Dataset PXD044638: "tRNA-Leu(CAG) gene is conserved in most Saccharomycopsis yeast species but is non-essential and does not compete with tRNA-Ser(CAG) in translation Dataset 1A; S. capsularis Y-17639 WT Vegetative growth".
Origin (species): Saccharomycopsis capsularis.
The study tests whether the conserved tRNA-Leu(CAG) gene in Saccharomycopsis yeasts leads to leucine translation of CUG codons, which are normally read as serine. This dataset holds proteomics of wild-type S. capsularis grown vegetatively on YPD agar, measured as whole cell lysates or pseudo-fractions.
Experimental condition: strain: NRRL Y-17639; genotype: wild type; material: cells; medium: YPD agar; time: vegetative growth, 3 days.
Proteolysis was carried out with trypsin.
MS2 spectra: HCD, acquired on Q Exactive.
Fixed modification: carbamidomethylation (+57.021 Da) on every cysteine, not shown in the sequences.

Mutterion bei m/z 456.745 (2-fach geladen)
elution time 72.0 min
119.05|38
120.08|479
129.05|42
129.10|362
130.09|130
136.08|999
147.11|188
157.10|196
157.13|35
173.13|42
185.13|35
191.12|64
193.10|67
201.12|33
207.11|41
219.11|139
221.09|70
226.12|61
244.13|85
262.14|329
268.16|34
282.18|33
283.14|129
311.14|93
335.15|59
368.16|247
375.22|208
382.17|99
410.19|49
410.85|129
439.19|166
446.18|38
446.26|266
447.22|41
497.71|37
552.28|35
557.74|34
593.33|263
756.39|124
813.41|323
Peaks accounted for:
  120.08 Imm-F
  129.10 a2+
  130.09 y1-NH3+
  136.08 Imm-Y
  147.11 y1+
  157.10 b2+
  157.13 int. AL-CO
  185.13 int. AL
  191.12 int. FA-CO
  193.10 int. GY-CO
  219.11 int. FA
  221.09 int. GY
  244.13 y2-H2O+
  262.14 y2+
  283.14 int. YF-CO
  311.14 int. YF
  368.16 int. GYF
  375.22 y3+
  382.17 int. YFA
  439.19 int. GYFA
  446.26 y4+
  447.22 int. FALD
  593.33 y5+
  756.39 y6+
  813.41 y7+
Sequences that fit:
* VGYFALDK, probability 0.99
Modified residues: none; Monoisotopic mass: 911.4753 Da; Share of listed intensity explained: 88%; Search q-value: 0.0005; Protein: glutamine--tRNA ligase (DASC09_044010, A0AAV5QQR1); Residues the ladder does not order: none